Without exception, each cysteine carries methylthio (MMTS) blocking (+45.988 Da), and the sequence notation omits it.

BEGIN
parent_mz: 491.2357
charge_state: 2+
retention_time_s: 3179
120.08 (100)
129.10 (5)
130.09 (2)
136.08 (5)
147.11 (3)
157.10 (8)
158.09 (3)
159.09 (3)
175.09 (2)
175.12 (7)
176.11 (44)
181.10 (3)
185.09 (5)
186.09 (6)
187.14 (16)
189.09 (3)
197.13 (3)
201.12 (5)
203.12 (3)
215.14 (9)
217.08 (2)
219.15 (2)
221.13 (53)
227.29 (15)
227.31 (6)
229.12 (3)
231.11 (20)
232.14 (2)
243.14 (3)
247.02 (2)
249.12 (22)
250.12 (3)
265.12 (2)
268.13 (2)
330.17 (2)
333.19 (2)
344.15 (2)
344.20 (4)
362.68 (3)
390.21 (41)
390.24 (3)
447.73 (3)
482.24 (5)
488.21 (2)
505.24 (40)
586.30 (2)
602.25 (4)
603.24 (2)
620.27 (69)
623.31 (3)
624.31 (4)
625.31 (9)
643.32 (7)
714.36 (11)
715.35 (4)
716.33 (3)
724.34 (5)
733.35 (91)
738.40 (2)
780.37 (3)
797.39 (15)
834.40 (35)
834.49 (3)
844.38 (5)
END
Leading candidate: FTLDDGTGR
Match confidence: 99%
Formula: C41H64N12O16; Theoretical neutral mass: 980.4563 Da; Matched intensity: 72%; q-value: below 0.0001; From protein: Replication protein A 32 kDa subunit A (RPA2A, Q9ZQ19); Residues: 92-100
Labelled peaks: 120.08 -> immonium F; 733.35 -> y7; 620.27 -> y6; 221.13 -> a2; 390.21 -> y4; 505.24 -> y5; 834.40 -> y8; 249.12 -> b2; 231.11 -> b2-H2O; 187.14 -> int. TL-CO; 215.14 -> int. TL; 175.12 -> y1; 201.12 -> int. LD-CO; 482.24 -> precursor-H2O++; 344.20 -> b3-H2O; 602.25 -> y6-H2O; 716.33 -> y7-NH3; 158.09 -> y1-NH3; 229.12 -> int. LD; 197.13 -> int. TL-H2O; 603.24 -> y6-NH3; 488.21 -> y5-NH3; 333.19 -> y3; 232.14 -> y2; 344.15 -> int. LDD; 330.17 -> int. TLD

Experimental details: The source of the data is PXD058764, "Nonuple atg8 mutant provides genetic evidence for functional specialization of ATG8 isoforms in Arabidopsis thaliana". Material from Arabidopsis thaliana was analysed. Experimental condition: strain: Col-0; material: seedlings, 7-day-old; extract: streptavidin pull-down of biotinylated proteins, on-bead trypsin digest. The peptides result from digestion with trypsin. Instrument = Orbitrap Exploris 480; fragmentation = HCD.